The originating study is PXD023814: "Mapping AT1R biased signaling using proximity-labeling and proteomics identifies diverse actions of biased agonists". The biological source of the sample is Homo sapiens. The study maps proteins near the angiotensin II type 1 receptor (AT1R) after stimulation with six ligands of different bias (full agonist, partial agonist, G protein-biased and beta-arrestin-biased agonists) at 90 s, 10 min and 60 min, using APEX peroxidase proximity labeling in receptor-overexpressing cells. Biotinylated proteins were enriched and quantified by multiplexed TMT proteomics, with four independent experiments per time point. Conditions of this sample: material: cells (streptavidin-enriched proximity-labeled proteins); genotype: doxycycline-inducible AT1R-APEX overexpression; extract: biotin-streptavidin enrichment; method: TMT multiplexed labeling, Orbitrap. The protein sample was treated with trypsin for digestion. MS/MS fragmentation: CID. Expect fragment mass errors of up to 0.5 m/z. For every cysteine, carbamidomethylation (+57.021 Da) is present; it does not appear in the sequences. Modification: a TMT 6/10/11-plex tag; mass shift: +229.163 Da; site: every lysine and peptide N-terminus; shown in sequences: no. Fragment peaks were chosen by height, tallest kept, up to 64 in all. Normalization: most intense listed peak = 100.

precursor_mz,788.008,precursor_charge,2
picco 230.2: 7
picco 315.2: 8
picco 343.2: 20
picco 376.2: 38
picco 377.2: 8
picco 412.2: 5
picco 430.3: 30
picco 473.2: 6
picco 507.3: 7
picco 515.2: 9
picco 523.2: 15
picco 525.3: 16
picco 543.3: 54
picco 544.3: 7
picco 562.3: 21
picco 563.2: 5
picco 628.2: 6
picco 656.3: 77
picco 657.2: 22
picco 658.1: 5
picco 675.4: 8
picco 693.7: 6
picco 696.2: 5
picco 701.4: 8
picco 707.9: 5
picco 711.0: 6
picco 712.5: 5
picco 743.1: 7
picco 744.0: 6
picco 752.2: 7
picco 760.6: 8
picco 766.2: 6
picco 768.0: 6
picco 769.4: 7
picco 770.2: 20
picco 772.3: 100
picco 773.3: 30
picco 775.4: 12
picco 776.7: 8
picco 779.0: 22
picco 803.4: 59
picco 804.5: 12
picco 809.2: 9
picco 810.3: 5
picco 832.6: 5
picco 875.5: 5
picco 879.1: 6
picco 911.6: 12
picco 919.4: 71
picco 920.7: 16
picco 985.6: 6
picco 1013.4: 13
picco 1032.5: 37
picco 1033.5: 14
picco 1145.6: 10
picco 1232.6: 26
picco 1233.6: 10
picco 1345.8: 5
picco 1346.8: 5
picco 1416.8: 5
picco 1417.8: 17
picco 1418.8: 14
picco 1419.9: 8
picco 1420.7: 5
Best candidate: LSIIFPLWK 99%
Calculated mass: 1574.0002 Da
Explained intensity: 71%
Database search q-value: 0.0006
Annotated peaks:
picco 230.2: 7 [unassigned]
picco 315.2: 8 [a1]
picco 343.2: 20 [b1]
picco 376.2: 38 [y1]
picco 377.2: 8 [y1 isotope]
picco 412.2: 5 [b2-H2O]
picco 430.3: 30 [b2]
picco 473.2: 6 [unassigned]
picco 507.3: 7 [unassigned]
picco 515.2: 9 [a3]
picco 523.2: 15 [unassigned]
picco 525.3: 16 [b3-H2O]
picco 543.3: 54 [b3]
picco 544.3: 7 [unassigned]
picco 562.3: 21 [y2]
picco 563.2: 5 [y2 isotope]
picco 628.2: 6 [unassigned]
picco 656.3: 77 [b4]
picco 657.2: 22 [b4 isotope]
picco 658.1: 5 [unassigned]
picco 675.4: 8 [y3]
picco 693.7: 6 [unassigned]
picco 696.2: 5 [unassigned]
picco 701.4: 8 [unassigned]
picco 707.9: 5 [unassigned]
picco 711.0: 6 [unassigned]
picco 712.5: 5 [unassigned]
picco 743.1: 7 [unassigned]
picco 744.0: 6 [unassigned]
picco 752.2: 7 [unassigned]
picco 760.6: 8 [unassigned]
picco 766.2: 6 [unassigned]
picco 768.0: 6 [unassigned]
picco 769.4: 7 [unassigned]
picco 770.2: 20 [unassigned]
picco 772.3: 100 [y4]
picco 773.3: 30 [y4 isotope]
picco 775.4: 12 [a5]
picco 776.7: 8 [unassigned]
picco 779.0: 22 [p-H2O²⁺]
picco 803.4: 59 [b5]
picco 804.5: 12 [b5 isotope]
picco 809.2: 9 [unassigned]
picco 810.3: 5 [unassigned]
picco 832.6: 5 [unassigned]
picco 875.5: 5 [unassigned]
picco 879.1: 6 [unassigned]
picco 911.6: 12 [unassigned]
picco 919.4: 71 [y5]
picco 920.7: 16 [unassigned]
picco 985.6: 6 [a7]
picco 1013.4: 13 [unassigned]
picco 1032.5: 37 [y6]
picco 1033.5: 14 [y6 isotope]
picco 1145.6: 10 [y7]
picco 1232.6: 26 [y8]
picco 1233.6: 10 [y8 isotope]
picco 1345.8: 5 [unassigned]
picco 1346.8: 5 [unassigned]
picco 1416.8: 5 [unassigned]
picco 1417.8: 17 [unassigned]
picco 1418.8: 14 [unassigned]
picco 1419.9: 8 [unassigned]
picco 1420.7: 5 [unassigned]